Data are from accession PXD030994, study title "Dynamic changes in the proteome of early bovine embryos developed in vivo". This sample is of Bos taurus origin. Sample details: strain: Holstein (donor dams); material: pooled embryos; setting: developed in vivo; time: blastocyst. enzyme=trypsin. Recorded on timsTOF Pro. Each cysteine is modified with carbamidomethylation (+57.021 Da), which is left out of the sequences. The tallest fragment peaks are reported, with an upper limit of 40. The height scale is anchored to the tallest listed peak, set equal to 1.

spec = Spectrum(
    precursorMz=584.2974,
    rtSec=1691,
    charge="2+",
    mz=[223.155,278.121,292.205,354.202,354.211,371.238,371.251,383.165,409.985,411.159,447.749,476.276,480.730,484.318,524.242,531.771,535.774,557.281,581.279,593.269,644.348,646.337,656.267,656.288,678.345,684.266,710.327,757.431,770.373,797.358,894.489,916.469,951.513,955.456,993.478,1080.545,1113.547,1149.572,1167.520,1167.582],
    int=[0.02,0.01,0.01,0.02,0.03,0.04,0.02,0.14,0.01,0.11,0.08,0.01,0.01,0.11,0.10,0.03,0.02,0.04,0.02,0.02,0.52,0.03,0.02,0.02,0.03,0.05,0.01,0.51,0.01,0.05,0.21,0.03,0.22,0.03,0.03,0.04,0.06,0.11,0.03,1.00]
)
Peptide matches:
- SEGHLCLPVR (almost certain, 99%)
Chemical formula: C49H82N16O15S | Intensity explained: 85% | Protein match: NAD kinase 2, mitochondrial (NADK2, A0A3Q1LR42) | Location: 279-288 | Precursor neutral mass: 1166.580 Da | Stretches of unproven order: P8-V9
Fragment matches:
y3 371.238
y4 484.318
y5 644.348
y6 757.431
y7 894.489
y7++ 447.749
y8 951.513
y9 1080.545
b4 411.159
b5 524.242
b6 684.266
b7 797.358
b9 993.478
y3-NH3 354.211
y9-H2O++ 531.771
a4 383.165
precursor 1167.582